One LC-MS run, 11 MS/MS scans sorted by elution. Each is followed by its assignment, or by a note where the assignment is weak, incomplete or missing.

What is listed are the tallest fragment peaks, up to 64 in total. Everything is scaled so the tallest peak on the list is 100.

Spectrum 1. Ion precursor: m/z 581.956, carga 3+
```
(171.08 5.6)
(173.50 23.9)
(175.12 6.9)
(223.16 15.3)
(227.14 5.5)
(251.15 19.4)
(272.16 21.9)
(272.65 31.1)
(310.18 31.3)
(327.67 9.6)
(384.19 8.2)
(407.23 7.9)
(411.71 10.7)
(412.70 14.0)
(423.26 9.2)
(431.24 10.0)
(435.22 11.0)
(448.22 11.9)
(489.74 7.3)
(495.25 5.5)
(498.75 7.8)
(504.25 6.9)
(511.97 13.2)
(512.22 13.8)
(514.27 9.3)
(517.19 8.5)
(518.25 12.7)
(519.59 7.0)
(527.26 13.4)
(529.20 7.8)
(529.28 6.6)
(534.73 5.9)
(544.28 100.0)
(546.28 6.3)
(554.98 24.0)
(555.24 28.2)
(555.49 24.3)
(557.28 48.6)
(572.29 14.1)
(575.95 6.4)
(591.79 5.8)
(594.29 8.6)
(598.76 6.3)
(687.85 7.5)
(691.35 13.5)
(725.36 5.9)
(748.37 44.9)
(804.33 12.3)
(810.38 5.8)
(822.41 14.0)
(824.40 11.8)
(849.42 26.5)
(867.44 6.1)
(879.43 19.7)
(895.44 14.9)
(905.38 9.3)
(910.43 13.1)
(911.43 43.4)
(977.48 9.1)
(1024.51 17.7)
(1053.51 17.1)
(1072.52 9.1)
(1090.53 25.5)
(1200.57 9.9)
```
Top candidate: no peptide assigned

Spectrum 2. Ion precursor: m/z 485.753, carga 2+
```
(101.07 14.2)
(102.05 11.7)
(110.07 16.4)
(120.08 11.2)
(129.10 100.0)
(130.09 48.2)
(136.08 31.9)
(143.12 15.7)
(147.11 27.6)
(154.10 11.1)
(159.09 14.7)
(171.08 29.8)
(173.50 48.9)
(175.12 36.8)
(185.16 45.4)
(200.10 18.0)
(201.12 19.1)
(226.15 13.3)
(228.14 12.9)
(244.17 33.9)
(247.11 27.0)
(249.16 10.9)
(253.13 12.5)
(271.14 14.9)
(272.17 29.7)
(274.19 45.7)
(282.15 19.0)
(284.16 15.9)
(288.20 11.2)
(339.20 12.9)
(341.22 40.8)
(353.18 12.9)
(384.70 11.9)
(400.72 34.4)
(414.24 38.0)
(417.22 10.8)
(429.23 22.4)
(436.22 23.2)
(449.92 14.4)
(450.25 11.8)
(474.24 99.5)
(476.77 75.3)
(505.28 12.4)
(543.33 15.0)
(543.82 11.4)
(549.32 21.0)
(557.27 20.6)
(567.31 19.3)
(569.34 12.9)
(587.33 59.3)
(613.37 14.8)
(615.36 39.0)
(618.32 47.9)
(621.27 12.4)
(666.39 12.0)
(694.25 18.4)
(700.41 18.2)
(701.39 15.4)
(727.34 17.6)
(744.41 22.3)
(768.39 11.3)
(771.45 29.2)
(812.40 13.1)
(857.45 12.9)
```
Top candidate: unknown

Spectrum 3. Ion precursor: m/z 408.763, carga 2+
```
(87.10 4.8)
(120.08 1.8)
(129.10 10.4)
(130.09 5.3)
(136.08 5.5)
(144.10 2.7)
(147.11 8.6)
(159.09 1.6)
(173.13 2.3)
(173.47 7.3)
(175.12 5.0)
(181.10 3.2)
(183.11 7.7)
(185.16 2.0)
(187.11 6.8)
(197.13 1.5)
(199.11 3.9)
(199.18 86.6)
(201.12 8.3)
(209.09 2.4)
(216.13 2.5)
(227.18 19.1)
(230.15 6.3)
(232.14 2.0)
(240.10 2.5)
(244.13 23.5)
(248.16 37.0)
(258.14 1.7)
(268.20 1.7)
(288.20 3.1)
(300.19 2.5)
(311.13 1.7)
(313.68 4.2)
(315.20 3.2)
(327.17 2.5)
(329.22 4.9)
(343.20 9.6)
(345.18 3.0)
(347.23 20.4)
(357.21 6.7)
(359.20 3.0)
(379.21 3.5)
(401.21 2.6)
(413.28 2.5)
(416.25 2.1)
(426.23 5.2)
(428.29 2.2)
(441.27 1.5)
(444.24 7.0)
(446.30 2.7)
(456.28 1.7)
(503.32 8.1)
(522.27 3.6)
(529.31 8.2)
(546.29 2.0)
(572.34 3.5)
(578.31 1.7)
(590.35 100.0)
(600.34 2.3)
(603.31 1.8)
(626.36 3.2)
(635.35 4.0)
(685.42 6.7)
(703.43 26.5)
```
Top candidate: ILSGVVTK
Est. probability: 99%
Explained peaks: 590.35 -> y6 | 199.18 -> a2 | 248.16 -> y2 | 703.43 -> y7 | 244.13 -> internal-SGV | 347.23 -> y3 | 227.18 -> b2 | 129.10 -> y1-18 | 343.20 -> internal-SGVV | 147.11 -> y1 | 201.12 -> internal-LS | 503.32 -> y5 | 183.11 -> internal-LS-18 | 685.42 -> y7-18 | 357.21 -> internal-LSGV | 230.15 -> y2-18 | 130.09 -> y1-17 | 329.22 -> y3-18 | 572.34 -> y6-18 | 446.30 -> y4 | 300.19 -> internal-VVT | 173.13 -> internal-LS-28 | 428.29 -> y4-18 | 258.14 -> internal-LSG

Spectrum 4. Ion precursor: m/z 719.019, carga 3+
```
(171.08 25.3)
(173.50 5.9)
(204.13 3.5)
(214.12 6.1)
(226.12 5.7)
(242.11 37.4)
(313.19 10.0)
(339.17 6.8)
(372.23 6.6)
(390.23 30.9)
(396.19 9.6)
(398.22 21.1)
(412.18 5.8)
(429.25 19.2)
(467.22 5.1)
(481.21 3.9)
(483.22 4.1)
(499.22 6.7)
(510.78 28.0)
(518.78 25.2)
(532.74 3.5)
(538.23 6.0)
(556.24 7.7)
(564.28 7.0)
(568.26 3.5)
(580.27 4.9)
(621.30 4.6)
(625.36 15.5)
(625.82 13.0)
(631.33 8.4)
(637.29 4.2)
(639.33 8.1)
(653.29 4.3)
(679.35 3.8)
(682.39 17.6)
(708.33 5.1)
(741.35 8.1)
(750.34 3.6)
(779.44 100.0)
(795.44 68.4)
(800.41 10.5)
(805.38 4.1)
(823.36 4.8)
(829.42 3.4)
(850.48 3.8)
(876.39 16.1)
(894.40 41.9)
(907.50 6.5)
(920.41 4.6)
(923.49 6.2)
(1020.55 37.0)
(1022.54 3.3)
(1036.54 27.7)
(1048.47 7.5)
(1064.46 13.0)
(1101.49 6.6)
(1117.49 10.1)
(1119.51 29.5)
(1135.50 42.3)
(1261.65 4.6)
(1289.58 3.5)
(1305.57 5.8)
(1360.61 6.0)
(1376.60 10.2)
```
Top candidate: no reliable match

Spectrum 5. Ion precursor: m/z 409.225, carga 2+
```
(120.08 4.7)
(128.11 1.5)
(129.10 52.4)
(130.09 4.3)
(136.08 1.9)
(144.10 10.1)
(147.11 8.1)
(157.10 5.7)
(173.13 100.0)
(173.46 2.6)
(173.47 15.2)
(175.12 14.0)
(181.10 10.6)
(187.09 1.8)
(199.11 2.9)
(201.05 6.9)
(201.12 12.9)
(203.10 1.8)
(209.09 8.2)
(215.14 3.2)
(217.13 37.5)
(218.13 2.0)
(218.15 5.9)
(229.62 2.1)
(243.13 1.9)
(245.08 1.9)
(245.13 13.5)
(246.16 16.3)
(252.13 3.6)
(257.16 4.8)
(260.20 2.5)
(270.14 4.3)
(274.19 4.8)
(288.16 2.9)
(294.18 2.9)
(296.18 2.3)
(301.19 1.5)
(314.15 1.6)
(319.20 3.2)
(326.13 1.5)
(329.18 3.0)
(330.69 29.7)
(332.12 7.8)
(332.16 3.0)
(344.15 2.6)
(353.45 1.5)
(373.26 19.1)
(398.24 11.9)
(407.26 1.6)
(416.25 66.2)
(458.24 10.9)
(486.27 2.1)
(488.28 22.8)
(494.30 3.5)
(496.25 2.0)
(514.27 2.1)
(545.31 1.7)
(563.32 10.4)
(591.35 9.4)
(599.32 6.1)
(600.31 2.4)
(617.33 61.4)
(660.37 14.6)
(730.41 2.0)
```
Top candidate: SLEDVVR
Est. probability: 95%
Explained peaks: 173.13 -> a2 | 617.33 -> y5 | 488.28 -> y4 | 373.26 -> y3 | 175.12 -> y1 | 201.12 -> b2 | 599.32 -> y5-18 | 274.19 -> y2 | 257.16 -> y2-17 | 344.15 -> internal-EDV | 730.41 -> y6 | 326.13 -> internal-EDV-18

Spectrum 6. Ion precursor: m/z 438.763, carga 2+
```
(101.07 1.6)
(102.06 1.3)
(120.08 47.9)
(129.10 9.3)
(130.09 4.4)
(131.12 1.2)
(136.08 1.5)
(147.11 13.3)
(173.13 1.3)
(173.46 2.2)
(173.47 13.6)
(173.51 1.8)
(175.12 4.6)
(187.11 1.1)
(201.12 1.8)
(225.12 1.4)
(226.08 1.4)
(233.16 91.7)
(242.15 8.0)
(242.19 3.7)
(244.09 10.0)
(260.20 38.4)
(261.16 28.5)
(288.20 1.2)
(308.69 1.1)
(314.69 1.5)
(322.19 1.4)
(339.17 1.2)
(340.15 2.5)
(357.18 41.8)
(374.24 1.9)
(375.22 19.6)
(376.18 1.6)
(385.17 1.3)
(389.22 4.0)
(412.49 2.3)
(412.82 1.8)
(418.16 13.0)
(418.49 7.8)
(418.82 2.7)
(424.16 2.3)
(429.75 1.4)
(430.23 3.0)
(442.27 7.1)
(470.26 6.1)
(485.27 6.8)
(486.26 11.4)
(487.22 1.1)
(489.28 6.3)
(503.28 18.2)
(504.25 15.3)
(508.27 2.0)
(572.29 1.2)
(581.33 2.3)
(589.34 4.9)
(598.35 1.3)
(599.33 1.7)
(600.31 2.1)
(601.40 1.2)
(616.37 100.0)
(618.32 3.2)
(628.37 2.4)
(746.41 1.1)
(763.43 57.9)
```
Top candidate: IFLQDIK
Est. probability: 90%
Explained peaks: 616.37 -> y5 | 233.16 -> a2 | 763.43 -> y6 | 120.08 -> immonium F | 357.18 -> internal-LQD | 260.20 -> y2 | 261.16 -> b2 | 375.22 -> y3 | 503.28 -> y4 | 504.25 -> internal-FLQD | 147.11 -> y1 | 486.26 -> y4-17 | 244.09 -> internal-QD | 129.10 -> y1-18 | 242.15 -> internal-LQ | 485.27 -> b4-17 | 470.26 -> internal-LQDI | 130.09 -> y1-17 | 389.22 -> internal-FLQ | 242.19 -> y2-18 | 374.24 -> b3 | 599.33 -> y5-17 | 101.07 -> immonium Q | 598.35 -> y5-18 | 746.41 -> y6-17 | 308.69 -> y5^2

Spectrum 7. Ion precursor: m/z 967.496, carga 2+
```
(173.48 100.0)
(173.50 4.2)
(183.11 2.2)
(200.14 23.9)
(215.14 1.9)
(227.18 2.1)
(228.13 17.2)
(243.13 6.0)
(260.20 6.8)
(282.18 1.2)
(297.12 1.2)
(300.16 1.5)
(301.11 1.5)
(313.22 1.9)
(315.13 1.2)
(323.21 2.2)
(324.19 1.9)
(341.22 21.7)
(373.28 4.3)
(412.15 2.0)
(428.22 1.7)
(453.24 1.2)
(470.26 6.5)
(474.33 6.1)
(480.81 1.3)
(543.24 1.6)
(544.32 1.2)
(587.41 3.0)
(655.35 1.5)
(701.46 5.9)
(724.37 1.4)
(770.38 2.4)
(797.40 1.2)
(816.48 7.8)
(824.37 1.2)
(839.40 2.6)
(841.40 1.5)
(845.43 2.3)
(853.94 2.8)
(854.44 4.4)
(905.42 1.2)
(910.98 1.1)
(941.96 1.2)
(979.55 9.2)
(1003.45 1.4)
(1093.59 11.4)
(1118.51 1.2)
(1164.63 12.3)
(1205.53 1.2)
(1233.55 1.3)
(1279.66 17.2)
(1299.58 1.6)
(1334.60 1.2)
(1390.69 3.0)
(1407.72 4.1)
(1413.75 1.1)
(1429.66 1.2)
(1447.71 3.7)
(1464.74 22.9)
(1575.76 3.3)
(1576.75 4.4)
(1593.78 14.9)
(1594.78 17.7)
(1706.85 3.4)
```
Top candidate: not identified

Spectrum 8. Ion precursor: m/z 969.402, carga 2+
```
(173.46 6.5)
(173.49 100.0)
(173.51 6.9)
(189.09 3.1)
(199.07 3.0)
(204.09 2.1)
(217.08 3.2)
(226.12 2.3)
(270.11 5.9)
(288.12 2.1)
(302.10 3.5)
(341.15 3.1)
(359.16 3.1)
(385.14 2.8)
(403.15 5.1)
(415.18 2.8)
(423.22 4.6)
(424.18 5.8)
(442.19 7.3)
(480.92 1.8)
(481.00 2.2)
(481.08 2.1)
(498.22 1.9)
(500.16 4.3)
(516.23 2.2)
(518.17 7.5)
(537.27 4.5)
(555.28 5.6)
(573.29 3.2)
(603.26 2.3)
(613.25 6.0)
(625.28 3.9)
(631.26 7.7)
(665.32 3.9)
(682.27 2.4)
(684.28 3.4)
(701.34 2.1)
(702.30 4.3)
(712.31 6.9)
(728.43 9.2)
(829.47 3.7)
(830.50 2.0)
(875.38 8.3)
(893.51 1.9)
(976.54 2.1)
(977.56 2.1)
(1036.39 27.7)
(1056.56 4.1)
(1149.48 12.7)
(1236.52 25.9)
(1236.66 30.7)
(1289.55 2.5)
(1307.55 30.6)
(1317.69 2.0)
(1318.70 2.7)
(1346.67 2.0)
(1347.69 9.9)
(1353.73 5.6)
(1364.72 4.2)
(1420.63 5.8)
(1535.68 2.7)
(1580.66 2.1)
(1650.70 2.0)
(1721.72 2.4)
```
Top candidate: DTADDLASLC(cm)YSSDFEK
Est. probability: 99%
Explained peaks: 1307.55 -> y11 | 1036.39 -> y8 | 1236.52 -> y10 | 1149.48 -> y9 | 875.38 -> y7 | 631.26 -> b6 | 518.17 -> b5 | 712.31 -> y6 | 613.25 -> b6-18 | 270.11 -> b3-18 | 1420.63 -> y12 | 403.15 -> b4 | 423.22 -> y3 | 500.16 -> b5-18 | 702.30 -> b7 | 625.28 -> y5 | 302.10 -> internal-ADD | 684.28 -> b7-18 | 217.08 -> b2 | 189.09 -> a2 | 199.07 -> b2-18 | 415.18 -> internal-ADDL | 385.14 -> b4-18 | 1535.68 -> y13 | 1289.55 -> y11-18 | 1721.72 -> y15 | 603.26 -> a6 | 288.12 -> b3 | 1650.70 -> y14
Likely co-fragmented peptide: DAATTLQPYFTPNGLVTK, 2+, precursor 969.00. Ions: 359.16 -> b4 | 573.29 -> b6 | 728.43 -> y7 | 1236.66 -> y11 | 1364.72 -> y12

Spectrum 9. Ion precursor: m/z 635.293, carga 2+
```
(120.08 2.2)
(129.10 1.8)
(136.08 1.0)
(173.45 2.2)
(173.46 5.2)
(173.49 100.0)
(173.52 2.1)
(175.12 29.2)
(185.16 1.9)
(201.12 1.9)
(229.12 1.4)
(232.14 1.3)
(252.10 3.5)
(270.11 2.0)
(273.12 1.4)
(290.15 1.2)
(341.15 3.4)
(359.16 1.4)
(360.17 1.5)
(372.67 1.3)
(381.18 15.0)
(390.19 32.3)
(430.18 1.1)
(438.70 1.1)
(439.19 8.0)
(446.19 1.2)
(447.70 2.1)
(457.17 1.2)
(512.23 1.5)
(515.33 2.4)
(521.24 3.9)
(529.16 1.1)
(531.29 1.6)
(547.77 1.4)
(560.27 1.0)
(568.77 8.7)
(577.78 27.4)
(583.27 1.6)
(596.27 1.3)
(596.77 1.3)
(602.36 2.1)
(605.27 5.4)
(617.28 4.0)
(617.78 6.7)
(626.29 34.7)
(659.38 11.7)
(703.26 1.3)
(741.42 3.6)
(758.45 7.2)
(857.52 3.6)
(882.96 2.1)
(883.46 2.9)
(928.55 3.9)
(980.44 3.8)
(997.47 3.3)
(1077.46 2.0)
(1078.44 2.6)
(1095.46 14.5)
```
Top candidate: unknown

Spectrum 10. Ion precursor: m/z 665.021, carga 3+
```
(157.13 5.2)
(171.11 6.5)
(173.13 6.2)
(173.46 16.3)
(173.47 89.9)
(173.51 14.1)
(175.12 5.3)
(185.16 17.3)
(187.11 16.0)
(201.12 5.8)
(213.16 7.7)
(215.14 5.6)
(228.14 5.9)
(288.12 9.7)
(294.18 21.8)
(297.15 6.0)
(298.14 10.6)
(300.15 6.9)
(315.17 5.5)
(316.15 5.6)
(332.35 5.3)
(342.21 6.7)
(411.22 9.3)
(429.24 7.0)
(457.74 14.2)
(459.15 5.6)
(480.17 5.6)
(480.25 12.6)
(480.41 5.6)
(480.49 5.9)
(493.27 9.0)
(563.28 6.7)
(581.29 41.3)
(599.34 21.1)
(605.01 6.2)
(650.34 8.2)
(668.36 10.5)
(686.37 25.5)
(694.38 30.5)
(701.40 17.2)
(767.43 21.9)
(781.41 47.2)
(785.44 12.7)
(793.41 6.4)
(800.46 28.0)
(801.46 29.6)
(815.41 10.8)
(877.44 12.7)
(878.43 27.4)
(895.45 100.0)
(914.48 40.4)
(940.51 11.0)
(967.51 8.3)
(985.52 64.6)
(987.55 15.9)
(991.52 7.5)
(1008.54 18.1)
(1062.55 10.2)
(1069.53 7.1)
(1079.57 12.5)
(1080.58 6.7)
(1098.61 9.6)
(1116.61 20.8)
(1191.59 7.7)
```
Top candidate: no peptide assigned

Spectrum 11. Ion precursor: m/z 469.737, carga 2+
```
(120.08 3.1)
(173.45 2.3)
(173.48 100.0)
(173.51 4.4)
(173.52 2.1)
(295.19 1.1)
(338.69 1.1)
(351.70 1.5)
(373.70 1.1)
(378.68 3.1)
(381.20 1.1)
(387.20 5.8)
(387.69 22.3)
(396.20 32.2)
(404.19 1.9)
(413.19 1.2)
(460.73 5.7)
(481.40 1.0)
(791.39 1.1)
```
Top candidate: none found

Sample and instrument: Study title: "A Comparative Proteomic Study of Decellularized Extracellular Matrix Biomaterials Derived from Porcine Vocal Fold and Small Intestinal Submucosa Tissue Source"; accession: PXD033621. Sample: Sus scrofa. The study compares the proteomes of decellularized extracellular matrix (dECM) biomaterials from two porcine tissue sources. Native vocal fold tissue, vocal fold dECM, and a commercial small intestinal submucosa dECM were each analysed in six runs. Experimental condition: material: vocal fold; treatment: decellularized. The digesting enzyme was trypsin. What were the spectra measured on? Orbitrap Fusion.